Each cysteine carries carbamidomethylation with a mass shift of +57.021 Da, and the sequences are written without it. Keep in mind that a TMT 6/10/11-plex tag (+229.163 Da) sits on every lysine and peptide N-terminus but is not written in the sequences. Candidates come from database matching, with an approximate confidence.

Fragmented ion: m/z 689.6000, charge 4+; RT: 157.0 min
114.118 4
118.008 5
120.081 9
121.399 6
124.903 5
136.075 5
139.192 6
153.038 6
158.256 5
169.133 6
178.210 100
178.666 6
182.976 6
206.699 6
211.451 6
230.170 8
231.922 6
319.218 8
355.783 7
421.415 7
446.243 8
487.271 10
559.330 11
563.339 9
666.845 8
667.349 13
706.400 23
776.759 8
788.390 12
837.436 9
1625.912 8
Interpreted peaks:
120.081  immonium F
136.075  immonium Y
230.170  cleaved tag
446.243  b2
487.271  y5 2+
559.330  b3
666.845  y8 2+
667.349  y8 2+ isotope
706.400  b4
788.390  y10 2+
837.436  b5
What it could be:
  ESIFMETLQDIMDYYKDR (very likely, 90%)
Molecular formula: C117[13C]8H193N25[15N]2O38S2; Intensity explained: 34%; Bond coverage: 7 of 17; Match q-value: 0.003; Source protein: Ig-like domain-containing protein (AZGP1, A0ABI7WDX1); Location: 94-111; Taxon: Felis catus; Observed mass: 2754.371 Da

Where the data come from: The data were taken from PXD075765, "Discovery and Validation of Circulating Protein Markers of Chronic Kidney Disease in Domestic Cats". Species of origin: Felis catus. The sample was digested using trypsin. Measurements were performed with Orbitrap Fusion Lumos as the instrument.